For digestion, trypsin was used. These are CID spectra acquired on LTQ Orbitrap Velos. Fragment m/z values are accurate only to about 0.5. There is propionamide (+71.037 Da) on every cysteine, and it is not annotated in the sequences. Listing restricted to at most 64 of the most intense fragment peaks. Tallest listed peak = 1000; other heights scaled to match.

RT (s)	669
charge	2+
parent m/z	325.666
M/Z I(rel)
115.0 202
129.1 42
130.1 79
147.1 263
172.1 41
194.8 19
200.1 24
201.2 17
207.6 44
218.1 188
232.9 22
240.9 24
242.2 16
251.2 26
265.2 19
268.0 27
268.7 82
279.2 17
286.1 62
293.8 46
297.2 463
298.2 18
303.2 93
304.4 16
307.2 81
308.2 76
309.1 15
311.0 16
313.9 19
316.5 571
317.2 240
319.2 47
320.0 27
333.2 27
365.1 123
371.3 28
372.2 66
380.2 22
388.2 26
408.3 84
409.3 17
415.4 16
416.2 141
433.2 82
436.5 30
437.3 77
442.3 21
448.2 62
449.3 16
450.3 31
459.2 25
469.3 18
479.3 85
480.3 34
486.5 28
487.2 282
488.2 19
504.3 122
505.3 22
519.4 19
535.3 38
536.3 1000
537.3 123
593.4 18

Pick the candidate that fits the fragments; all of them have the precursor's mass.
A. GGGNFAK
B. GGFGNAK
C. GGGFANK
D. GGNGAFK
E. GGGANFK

GGGNFAK, option A.

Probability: 0.99
Matched peaks: 536.3: y5, 316.5: p-H2O 2+, 297.2: y6 2+, 487.2: b6-NH3, 147.1: y1, 115.0: b2, 218.1: y2, 416.2: b5-NH3, 537.3: y5 isotope, 365.1: y3, 504.3: b6, 479.3: y4, 268.7: y5 2+, 433.2: b5, 130.1: y1-NH3, 286.1: b4, 129.1: y1-H2O, 172.1: b3, 480.3: y4 isotope, 200.1: y2-H2O, 505.3: b6 isotope, 488.2: b6-NH3 isotope